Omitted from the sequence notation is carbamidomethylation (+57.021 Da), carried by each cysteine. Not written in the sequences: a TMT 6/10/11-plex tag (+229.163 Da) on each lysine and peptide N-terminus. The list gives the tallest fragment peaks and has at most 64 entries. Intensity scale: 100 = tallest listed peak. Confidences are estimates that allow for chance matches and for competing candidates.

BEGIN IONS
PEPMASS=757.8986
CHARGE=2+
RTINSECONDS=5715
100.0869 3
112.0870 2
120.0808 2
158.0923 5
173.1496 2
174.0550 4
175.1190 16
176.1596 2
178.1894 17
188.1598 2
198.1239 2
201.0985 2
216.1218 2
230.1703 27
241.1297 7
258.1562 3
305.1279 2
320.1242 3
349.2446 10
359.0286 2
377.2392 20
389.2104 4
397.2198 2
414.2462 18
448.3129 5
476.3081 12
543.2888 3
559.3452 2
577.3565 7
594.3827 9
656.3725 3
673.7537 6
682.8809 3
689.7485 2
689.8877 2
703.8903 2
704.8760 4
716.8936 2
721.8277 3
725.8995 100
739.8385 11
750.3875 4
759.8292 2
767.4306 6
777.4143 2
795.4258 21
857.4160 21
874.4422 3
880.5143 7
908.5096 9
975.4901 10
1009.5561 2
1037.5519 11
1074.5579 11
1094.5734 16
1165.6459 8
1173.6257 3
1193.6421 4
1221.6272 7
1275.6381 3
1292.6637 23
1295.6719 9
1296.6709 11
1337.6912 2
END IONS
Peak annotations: y1 at 175.1190, b1 at 377.2392, b2 at 476.3081, b3 at 577.3565, b4 at 795.4258, b5 at 908.5096, b6 at 1037.5519, b7 at 1094.5734, b8 at 1193.6421, y1-NH3 at 158.0923, y2-CH4SO at 258.1562, y2-NH3 at 305.1279, y4-CH4SO at 414.2462, y5-CH4SO at 543.2888, y6-CH4SO at 656.3725, y7-CH4SO at 874.4422, y8-CH4SO at 975.4901, y9-CH4SO at 1074.5579, b3-H2O at 559.3452, b4-H2O at 777.4143, a1 at 349.2446, a2 at 448.3129, a4 at 767.4306, a5 at 880.5143, a6 at 1009.5561, a8 at 1165.6459, precursor-CH4SO^2 at 725.8995, imm R-NH3 at 112.0870, imm F at 120.0808, whole tag at 230.1703
Top candidate: FVTW[+31.9898]IEGVM[+15.9949]R
Confidence: 90%
Also possible: none found
Elemental formula: C66[13C]4H108N15[15N]O19S | Mass error: +1.6 ppm | Matched intensity: 66% | Bond coverage: 9 of 9 | Protein: Plasminogen (PLG, P00747) | Organism: Homo sapiens | Neutral mass: 1513.783 Da | Order taken from the database: none

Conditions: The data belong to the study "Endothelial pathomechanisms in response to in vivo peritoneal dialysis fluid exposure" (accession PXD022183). The sample was taken from Homo sapiens. Proteolysis was carried out with trypsin. Instrument: Q Exactive (fragmentation by HCD).